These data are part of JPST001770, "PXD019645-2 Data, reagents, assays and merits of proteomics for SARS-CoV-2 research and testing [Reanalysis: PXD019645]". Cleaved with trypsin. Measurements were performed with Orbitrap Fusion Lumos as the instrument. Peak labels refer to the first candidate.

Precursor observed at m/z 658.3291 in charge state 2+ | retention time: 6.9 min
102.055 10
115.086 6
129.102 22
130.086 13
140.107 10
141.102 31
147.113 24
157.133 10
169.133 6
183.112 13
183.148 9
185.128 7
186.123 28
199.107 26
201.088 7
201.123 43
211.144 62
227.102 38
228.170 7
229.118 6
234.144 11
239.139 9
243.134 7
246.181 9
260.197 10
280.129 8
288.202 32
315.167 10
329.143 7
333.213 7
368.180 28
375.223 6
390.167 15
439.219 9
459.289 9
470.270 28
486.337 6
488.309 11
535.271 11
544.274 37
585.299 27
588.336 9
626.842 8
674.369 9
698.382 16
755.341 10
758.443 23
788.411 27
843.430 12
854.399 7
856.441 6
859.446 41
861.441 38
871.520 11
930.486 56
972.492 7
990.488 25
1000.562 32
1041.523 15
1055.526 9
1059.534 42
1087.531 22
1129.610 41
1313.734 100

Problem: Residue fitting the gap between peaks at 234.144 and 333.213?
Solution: The gap equals 99.069 and corresponds to valine (V), which has a residue mass of 99.068.

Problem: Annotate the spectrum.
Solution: a1 (102.055) | y1-H2O (129.102) | y1-NH3 (130.086) | y1 (147.113) | a2 (201.123) | b2 (229.118) | y2 (234.144) | y3 (333.213) | PEY internal (390.167) | y4 (470.270) | y9-H2O++ (535.271) | y9++ (544.274) | y5 (585.299) | y6 (698.382) | y7-H2O (843.430) | y7 (861.441) | y8 (990.488) | y9 (1087.531)

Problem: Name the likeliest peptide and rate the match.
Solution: EVPEYLDHVSK
Certainty: confident, 99%

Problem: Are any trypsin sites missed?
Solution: No missed sites.

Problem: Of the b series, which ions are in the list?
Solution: b2.

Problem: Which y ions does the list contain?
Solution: y1, y2, y3, y4, y5, y6, y7, y8 and y9.

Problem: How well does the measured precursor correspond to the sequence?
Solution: -1.5 ppm, based on a calculated m/z of 658.3301.